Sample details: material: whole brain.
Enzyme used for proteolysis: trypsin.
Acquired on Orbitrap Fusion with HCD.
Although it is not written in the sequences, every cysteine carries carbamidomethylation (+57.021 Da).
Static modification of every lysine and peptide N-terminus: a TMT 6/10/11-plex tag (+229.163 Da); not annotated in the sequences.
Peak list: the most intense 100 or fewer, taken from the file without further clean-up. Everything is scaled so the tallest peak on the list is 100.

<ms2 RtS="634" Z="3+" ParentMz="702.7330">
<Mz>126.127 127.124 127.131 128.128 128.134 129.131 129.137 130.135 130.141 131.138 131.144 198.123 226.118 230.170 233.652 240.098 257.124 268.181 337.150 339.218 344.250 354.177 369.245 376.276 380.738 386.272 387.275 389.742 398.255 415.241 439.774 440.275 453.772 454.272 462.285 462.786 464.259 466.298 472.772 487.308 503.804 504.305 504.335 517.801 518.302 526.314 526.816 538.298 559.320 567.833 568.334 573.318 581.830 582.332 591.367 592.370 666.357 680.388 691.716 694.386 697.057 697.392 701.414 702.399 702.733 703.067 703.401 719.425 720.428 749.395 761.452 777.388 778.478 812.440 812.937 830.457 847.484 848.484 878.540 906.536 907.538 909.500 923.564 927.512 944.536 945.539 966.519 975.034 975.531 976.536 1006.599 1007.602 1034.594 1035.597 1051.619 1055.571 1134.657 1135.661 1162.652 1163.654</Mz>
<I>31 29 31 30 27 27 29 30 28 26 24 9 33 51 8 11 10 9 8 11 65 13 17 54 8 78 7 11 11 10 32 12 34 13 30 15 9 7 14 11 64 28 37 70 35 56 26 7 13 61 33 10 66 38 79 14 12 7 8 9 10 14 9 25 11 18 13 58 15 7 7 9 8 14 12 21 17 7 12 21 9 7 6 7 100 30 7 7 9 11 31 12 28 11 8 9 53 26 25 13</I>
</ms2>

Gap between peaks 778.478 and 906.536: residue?
Between the peaks lies a gap of 128.058, matching glutamine (Q), for which the residue mass is 128.059.

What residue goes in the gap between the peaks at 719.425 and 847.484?
Subtraction gives 128.059, which matches the residue mass of glutamine (Q) (128.059).

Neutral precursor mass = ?
2105.177 Da, i.e. (m/z − 1.00728) × 3.

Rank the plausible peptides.
  RPPPTQQQPQQSQK (confidence 99%)

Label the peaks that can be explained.
944.536 = y6, 591.367 = y3, 386.272 = b1, 517.801 = b7²⁺, 581.830 = b8²⁺, 719.425 = y4, 376.276 = y1, 1134.657 = a8, 230.170 = cleaved tag, 582.332 = b8²⁺+i, 504.335 = y2, 518.302 = b7²⁺+i, 453.772 = b6²⁺, 226.118 = int(QP), 1006.599 = a7, 127.131 = tag reporter, 126.127 = tag reporter, 945.539 = y6+i, 128.128 = tag reporter, 130.135 = tag reporter, 129.137 = tag reporter, 127.124 = tag reporter, 130.141 = tag reporter, 1034.594 = b7, 129.131 = tag reporter, 128.134 = tag reporter, 1135.661 = a8+i, 131.138 = tag reporter, 1162.652 = b8, 131.144 = tag reporter, 830.457 = y5-NH3, 906.536 = b6, 703.067 = precursor³⁺+i, 847.484 = y5, 720.428 = y4+i, 697.392 = precursor-NH3³⁺+i, 812.440 = y12²⁺, 472.772 = y6²⁺, 592.370 = y3+i, 1163.654 = b8+i, 454.272 = b6²⁺+i, 703.401 = precursor³⁺+2i, 354.177 = int(QQP), 812.937 = y12²⁺+i, 878.540 = a6, 1007.602 = a7+i, 702.733 = precursor³⁺, 1035.597 = b7+i, 339.218 = b4²⁺, 487.308 = y2-NH3, 389.742 = b5²⁺, 573.318 = b8-NH3²⁺, 257.124 = int(QQ), 415.241 = y5-H2O²⁺, 697.057 = precursor-NH3³⁺, 1055.571 = y7-NH3, 694.386 = b10²⁺, 907.538 = b6+i, 701.414 = y4-H2O, 198.123 = int(QP-CO), 464.259 = y6-NH3²⁺, 778.478 = b5, 233.652 = b2-NH3²⁺, 380.738 = b5-H2O²⁺, 927.512 = y6-NH3, 387.275 = b1+i, 466.298 = b2-NH3, 848.484 = y5+i, 761.452 = b5-NH3

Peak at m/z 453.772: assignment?
At m/z 453.772: b6²⁺, corresponding to the first 6 residues (RPPPTQ), charge 2+.

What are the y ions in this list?
y1, y2, y3, y4, y5, y6 and y12.

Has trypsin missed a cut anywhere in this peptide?
It has none.